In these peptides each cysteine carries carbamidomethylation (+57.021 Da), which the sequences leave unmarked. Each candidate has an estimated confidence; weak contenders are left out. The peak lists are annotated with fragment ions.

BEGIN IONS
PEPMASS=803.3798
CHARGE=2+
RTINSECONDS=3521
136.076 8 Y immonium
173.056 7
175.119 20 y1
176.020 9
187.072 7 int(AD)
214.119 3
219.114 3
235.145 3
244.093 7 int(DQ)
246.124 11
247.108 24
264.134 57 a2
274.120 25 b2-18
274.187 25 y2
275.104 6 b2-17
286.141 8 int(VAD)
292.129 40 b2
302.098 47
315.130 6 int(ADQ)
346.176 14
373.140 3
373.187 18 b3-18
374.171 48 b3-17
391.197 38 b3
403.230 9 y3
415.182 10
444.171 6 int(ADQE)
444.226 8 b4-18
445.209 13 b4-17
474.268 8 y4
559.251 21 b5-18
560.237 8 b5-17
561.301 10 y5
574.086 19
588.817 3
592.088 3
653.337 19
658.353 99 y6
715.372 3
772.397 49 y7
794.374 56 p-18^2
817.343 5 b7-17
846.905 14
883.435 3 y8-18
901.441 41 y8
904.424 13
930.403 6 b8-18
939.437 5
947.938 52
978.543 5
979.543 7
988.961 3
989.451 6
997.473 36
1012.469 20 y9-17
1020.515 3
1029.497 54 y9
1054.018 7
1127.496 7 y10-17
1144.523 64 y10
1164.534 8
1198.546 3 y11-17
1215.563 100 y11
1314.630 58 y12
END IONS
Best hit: QYVADQENPSAEVR
How sure: near certain
Modified residues: none | Formula: C67H104N20O26 | Theoretical neutral mass: 1604.7431 Da | Precursor mass error: +1.2 ppm | Intensity explained: 74% | Bond coverage: 12 of 13 | Organism: Pseudomonas aeruginosa | Neutral mass: 1604.745 Da | Residues whose order the peaks leave open: Q1-Y2

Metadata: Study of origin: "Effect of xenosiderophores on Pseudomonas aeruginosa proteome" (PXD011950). The origin of the sample is Pseudomonas aeruginosa PAO1. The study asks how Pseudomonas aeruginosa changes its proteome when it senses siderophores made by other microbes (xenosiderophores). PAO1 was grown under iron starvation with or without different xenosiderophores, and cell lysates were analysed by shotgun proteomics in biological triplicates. The protease here was trypsin. The instrument in this experiment was Q Exactive.